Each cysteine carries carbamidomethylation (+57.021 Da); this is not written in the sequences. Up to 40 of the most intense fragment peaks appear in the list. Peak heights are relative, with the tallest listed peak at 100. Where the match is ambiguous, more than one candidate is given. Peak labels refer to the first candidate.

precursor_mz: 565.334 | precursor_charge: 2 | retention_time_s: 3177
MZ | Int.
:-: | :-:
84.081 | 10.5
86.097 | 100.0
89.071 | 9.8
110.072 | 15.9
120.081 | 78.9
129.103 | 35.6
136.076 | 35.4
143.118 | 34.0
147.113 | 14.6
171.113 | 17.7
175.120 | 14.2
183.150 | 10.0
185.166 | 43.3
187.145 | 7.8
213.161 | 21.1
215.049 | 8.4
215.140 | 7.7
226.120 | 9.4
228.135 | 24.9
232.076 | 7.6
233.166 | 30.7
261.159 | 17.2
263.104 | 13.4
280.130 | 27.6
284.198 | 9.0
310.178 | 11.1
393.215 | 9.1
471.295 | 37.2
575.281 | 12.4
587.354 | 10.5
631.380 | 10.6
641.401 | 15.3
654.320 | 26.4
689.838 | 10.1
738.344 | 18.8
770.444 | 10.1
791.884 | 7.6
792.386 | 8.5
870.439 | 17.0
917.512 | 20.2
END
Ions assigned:
147.113	y1 +K
261.159	y2 +N
471.295	y4 +PL
641.401	y6 +GI
770.444	y7 +E
917.512	y8 +F
213.161	b2 +VL
129.103	y1-18
185.166	a2
143.118	internal GI-28
171.113	internal GI
228.135	internal LN
84.081	imm. K-17
86.097	imm. L/I
120.081	imm. F
Proposed sequence: VLFEGIPLNK
ID confidence: almost certain
Alternative assignments: none found
Modifications: none; Monoisotopic mass: 1128.6543 Da; Bond coverage: 6 of 9; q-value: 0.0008; Precursor neutral mass: 1128.653 Da; Stretches of unproven order: V1-L2, G5-I6, P7-L8

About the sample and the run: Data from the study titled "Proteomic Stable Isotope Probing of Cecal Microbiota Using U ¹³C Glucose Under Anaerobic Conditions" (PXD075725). Sample details: organism: mouse cecal microbiota; treatment: 100% U-13C glucose labelling; medium: deoxygenated M9 medium with 0.3 g/L sodium thioglycolate; setting: anaerobic incubation. The protease used was trypsin. The peptide ions were fragmented by HCD; the mass spectrometer was Orbitrap Fusion Lumos.